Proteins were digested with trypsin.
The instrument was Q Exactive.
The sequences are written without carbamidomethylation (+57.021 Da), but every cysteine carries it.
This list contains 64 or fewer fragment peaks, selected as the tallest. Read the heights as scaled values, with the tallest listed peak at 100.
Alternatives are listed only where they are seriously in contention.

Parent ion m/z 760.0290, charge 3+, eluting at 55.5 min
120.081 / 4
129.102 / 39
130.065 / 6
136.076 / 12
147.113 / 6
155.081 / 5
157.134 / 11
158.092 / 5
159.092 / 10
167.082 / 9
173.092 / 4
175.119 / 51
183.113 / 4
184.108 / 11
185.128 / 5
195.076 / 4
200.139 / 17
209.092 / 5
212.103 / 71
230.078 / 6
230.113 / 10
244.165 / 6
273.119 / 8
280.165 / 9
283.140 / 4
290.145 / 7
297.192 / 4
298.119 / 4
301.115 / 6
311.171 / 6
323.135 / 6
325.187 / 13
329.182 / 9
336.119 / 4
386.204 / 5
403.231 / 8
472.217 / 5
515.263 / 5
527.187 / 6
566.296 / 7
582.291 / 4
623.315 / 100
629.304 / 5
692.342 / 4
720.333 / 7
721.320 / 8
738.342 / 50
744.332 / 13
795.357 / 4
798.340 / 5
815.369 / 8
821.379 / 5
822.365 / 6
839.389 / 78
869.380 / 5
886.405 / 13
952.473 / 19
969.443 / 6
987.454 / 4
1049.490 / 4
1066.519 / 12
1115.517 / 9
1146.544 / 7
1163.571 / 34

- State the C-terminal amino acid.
  R, that is, arginine.

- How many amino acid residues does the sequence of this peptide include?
  Residues: 20.

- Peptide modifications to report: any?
  Yep: deamidation on N15.

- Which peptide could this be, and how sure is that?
  AKEWNDAATQPNITN[Deamidated]GYIDR (prob. 0.99)

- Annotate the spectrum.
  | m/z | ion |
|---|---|
| 136.076 | imm. Y |
| 155.081 | int AT-H2O |
| 158.092 | y1-NH3+ |
| 159.092 | imm. W |
| 173.092 | int AT |
| 175.119 | y1+ |
| 183.113 | b2-NH3+ |
| 184.108 | int PN-CO |
| 200.139 | b2+ |
| 212.103 | int PN |
| 230.078 | int ND |
| 230.113 | int TQ |
| 273.119 | y2-NH3+ |
| 290.145 | y2+ |
| 301.115 | int NDA |
| 311.171 | b3-H2O+ |
| 325.187 | int PNI |
| 329.182 | b3+ |
| 336.119 | int N[Deamidated]GY |
| 386.204 | y3-NH3+ |
| 403.231 | y3+ |
| 515.263 | b4+ |
| 566.296 | y4+ |
| 582.291 | y10++ |
| 623.315 | y5+ |
| 629.304 | b5+ |
| 720.333 | y6-H2O+ |
| 721.320 | y6-NH3+ |
| 738.342 | y6+ |
| 744.332 | b6+ |
| 798.340 | b7-NH3+ |
| 815.369 | b7+ |
| 821.379 | y7-H2O+ |
| 822.365 | y7-NH3+ |
| 839.389 | y7+ |
| 869.380 | b8-NH3+ |
| 886.405 | b8+ |
| 952.473 | y8+ |
| 969.443 | b9-H2O+ |
| 987.454 | b9+ |
| 1049.490 | y9-NH3+ |
| 1066.519 | y9+ |
| 1115.517 | b10+ |
| 1146.544 | y10-NH3+ |
| 1163.571 | y10+ |

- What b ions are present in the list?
  b2, b3, b4, b5, b6, b7, b8, b9 and b10.